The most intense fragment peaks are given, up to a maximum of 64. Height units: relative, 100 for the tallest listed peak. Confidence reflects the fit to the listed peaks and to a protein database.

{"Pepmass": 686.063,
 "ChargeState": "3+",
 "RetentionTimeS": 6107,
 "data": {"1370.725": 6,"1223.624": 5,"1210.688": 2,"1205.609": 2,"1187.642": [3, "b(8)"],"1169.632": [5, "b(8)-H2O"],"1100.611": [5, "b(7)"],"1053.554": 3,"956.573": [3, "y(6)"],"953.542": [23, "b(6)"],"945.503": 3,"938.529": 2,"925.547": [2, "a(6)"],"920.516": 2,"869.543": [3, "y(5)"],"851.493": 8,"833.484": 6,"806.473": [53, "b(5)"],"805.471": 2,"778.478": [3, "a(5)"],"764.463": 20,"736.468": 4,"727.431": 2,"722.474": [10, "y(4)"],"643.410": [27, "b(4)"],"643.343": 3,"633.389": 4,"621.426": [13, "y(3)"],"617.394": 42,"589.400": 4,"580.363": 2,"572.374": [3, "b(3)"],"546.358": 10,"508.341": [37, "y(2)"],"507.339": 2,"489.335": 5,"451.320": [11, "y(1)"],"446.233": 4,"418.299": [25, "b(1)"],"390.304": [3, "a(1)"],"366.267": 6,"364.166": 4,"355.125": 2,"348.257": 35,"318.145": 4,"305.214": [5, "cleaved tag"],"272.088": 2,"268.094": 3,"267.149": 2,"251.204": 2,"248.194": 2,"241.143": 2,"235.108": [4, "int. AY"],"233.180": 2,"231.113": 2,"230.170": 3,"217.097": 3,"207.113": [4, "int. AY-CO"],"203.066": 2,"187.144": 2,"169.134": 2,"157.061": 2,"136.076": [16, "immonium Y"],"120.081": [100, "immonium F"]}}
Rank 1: [TMTpro]-LPGAYFFSFTLGK[TMTpro] [very high]
PTMs: a TMTpro tag on the N-terminus and a TMTpro tag on K13 | Chemical formula: C89[13C]14H152N16[15N]4O23 | Share of listed intensity explained: 62% | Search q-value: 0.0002 | From protein: Complement C1q tumor necrosis factor-related protein 4 (C1qtnf4, A6HN85) | Residues: 223-235 | Taxon: Rattus norvegicus | Measured neutral mass: 2055.167 Da | Order not fixed by the main ion series: P2-G3

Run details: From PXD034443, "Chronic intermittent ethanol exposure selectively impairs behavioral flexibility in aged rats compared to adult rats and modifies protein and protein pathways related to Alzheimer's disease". Sample species: Rattus norvegicus. Digest: trypsin. What were the spectra measured on? Q Exactive HF.